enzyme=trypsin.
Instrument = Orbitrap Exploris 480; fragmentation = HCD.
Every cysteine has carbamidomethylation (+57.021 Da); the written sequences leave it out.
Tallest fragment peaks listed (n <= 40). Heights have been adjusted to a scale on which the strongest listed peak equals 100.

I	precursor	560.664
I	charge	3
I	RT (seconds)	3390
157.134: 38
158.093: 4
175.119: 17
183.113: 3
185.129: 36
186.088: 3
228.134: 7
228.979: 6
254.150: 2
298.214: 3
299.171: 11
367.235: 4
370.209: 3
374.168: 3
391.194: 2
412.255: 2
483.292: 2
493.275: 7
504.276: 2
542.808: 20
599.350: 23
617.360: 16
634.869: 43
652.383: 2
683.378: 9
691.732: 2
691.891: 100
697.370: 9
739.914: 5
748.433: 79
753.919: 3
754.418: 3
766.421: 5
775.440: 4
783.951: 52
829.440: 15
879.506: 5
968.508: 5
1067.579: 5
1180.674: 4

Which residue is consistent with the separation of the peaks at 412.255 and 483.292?
gap=71.037; residue=alanine (A); residue mass=71.037

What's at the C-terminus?
Arginine (R)

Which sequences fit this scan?
LAINALVRPDIISER
Reliability: 99%
Close rivals: none close

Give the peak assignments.
a2 (157.134) | y1-NH3 (158.093) | y1 (175.119) | b2 (185.129) | int(NA) (186.088) | int(IN) (228.134) | b3 (298.214) | int(AIN) (299.171) | int(AINA) (370.209) | y3-NH3 (374.168) | y3 (391.194) | b4 (412.255) | b5 (483.292) | y8++ (493.275) | y4 (504.276) | y9++ (542.808) | y10++ (599.350) | y5 (617.360) | y11++ (634.869) | y12-NH3++ (683.378) | y12++ (691.891) | y13-NH3++ (739.914) | y13++ (748.433) | y14-NH3++ (775.440) | y14++ (783.951) | y7 (829.440) | y8-NH3 (968.508) | y9-NH3 (1067.579) | y10-NH3 (1180.674)

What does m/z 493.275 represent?
Peak at m/z 493.275, assigned y8++: the last 8 residues (RPDIISER), charge 2+.

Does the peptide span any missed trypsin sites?
None were missed.